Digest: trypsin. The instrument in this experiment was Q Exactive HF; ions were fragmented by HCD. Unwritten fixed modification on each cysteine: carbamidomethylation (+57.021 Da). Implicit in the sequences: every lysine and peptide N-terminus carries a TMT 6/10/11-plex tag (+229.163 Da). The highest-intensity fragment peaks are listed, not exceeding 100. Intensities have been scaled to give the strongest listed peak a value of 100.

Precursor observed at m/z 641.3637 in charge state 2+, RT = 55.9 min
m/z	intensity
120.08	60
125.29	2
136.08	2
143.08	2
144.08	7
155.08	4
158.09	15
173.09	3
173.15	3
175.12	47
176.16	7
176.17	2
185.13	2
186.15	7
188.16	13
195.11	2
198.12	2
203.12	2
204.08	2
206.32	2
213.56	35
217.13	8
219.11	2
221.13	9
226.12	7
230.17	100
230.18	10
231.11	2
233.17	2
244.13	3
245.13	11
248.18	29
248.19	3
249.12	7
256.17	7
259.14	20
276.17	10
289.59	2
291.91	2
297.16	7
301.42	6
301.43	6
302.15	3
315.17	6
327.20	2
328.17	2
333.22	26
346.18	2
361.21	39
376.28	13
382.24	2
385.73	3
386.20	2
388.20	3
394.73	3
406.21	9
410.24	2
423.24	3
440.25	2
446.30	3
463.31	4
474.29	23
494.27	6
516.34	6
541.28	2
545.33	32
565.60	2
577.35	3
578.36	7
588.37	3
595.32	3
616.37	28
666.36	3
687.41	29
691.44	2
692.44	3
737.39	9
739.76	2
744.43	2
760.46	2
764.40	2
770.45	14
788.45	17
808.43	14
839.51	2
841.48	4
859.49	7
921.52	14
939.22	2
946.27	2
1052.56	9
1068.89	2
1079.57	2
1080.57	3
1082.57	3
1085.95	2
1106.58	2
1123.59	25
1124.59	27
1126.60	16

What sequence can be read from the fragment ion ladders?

Precursor m/z = 641.3637, charge = 2+, neutral mass = 1280.713 Da.

The y-ion series, read from the C-terminus, with a start of 19.018 (water plus a proton):
y1 175.12: +156.10 = R
y2 276.17: +101.05 = T
y3 423.24: +147.07 = F
y4 494.27: +71.03 = A
y5 595.32: +101.05 = T
y6 666.36: +71.04 = A
y7 737.39: +71.03 = A
y8 808.43: +71.04 = A
y9 921.52: +113.09 = L/I
Last y -> MH+ (whole peptide): 360.20 = M with the terminal +229.16

b-ion series, N-terminus onward, starting at 1.007 (a proton):
b1 361.21: +360.20 = M with the terminal +229.16
b2 474.29: +113.08 = L/I
b3 545.33: +71.04 = A
b4 616.37: +71.04 = A
b5 687.41: +71.04 = A
b6 788.45: +101.04 = T
b7 859.49: +71.04 = A
Last b -> MH+ - H2O (whole peptide): 404.22 = a gap, left open

The matched peptide reads MLAAATAFTR and has a calculated mass of 1280.711 Da. The ladders do not distinguish L from I.

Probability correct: 99%
Assigned peaks: 120.08 = F immonium, 143.08 = int(AA), 155.08 = int(AT-18), 158.09 = y1-17, 173.09 = int(AT), 175.12 = y1, 185.13 = int(LA), 219.11 = int(AF), 221.13 = int(FT-28), 226.12 = int(AAT-18), 230.17 = cleaved tag, 231.11 = int(FT-18), 244.13 = int(AAT), 249.12 = int(FT), 256.17 = int(LAA), 259.14 = y2-17, 276.17 = y2, 315.17 = int(AAAT), 327.20 = int(LAAA), 333.22 = a1, 361.21 = b1, 406.21 = y3-17, 423.24 = y3, 446.30 = a2, 474.29 = b2, 494.27 = y4, 545.33 = b3, 588.37 = a4, 595.32 = y5, 616.37 = b4, 666.36 = y6, 687.41 = b5, 737.39 = y7, 760.46 = a6, 770.45 = b6-18, 788.45 = b6, 808.43 = y8, 841.48 = b7-18, 859.49 = b7, 921.52 = y9